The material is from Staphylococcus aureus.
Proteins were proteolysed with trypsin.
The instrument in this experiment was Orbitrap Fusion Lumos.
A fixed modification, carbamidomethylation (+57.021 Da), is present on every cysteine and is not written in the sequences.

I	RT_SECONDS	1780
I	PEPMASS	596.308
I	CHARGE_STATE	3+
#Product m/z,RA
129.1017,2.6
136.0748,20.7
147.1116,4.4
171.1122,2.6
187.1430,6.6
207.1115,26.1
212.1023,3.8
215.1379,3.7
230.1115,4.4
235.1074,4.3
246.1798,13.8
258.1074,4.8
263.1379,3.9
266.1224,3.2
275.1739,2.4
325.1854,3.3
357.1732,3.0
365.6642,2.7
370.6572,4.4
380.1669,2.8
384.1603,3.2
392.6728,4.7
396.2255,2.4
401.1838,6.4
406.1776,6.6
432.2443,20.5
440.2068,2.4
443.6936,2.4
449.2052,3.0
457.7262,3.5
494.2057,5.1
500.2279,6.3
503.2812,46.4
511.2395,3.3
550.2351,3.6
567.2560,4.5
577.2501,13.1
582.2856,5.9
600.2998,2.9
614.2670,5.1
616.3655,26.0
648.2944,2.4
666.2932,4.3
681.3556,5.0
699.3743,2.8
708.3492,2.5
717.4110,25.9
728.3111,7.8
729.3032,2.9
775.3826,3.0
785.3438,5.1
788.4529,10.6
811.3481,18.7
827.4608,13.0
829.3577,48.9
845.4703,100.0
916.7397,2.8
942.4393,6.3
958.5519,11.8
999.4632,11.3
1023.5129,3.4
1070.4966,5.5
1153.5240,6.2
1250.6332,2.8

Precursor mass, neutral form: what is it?
Subtract 1.00728 from the m/z and multiply the result by 3: 1785.902 Da.

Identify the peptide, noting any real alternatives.
AYGAHNNTLGATLAGEVK (high, 99%)

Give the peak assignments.
y1 147.1116, y2 246.1798, y4 432.2443, y5 503.2812, y6 616.3655, y7 717.4110, y8 788.4529, y9 845.4703, y10 958.5519, b2 235.1074, b5 500.2279, b6 614.2670, b7 728.3111, b8 829.3577, b9 942.4393, b10 999.4632, b11 1070.4966, y1-H2O 129.1017, y9-H2O 827.4608, b8-H2O 811.3481, b8-H2O²⁺ 406.1776, a2 207.1115, int. LG 171.1122, int. TL-CO 187.1430, int. GAT-H2O 212.1023, int. TL 215.1379, int. GAT 230.1115, int. AGE 258.1074, int. GAH 266.1224, int. AGEV 357.1732, int. GAHN 380.1669, imm Y 136.0748

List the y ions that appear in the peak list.
y1, y2, y4, y5, y6, y7, y8, y9 and y10.

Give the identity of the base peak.
The identity of the m/z 845.4703 peak is y9: the last 9 residues (GATLAGEVK), charge 1+.